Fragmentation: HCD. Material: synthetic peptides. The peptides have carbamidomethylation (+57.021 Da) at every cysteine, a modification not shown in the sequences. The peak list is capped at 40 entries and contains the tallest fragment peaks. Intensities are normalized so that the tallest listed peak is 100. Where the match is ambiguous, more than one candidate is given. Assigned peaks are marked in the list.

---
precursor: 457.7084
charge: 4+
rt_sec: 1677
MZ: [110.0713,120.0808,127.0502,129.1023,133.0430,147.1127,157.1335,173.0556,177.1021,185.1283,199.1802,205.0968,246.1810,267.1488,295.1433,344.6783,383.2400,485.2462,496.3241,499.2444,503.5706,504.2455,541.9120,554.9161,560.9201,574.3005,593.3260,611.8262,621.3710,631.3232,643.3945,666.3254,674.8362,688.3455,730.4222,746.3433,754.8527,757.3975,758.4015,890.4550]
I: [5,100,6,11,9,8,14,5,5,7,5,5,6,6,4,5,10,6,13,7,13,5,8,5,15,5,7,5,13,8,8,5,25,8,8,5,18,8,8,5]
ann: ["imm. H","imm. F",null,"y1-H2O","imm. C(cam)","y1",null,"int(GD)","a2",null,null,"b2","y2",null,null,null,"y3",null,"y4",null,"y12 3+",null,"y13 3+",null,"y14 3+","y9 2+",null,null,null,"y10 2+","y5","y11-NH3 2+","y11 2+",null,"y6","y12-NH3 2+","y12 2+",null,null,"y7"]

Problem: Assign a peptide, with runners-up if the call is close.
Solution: FGDCSNKECSFLHVK
Match confidence: 99%